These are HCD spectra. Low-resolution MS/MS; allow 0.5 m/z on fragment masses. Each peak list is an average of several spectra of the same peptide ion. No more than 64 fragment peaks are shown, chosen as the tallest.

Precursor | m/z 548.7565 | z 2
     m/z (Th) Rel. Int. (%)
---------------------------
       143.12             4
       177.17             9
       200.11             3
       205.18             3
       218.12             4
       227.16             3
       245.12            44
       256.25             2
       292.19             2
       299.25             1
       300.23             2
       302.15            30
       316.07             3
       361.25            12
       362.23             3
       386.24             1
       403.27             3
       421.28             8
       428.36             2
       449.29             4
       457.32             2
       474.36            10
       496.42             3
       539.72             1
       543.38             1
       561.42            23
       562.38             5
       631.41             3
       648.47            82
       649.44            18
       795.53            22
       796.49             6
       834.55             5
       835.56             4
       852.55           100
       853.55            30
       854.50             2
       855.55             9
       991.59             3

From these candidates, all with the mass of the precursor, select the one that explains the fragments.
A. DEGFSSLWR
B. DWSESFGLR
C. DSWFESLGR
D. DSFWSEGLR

A
Matches (b and y ions) = 9 for A, 2 for B, 1 for C and 2 for D.

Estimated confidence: 0.99
Identified fragments: b2-H2O (227.16); b2 (245.12); b3 (302.15); y2 (361.25); y2+i (362.23); a4 (421.28); b4 (449.29); y3-NH3 (457.32); y3 (474.36); y4-H2O (543.38); y4 (561.42); y4+i (562.38); y5-NH3 (631.41); y5 (648.47); y5+i (649.44); y6 (795.53); y6+i (796.49); y7-H2O (834.55); y7 (852.55); y7+i (853.55)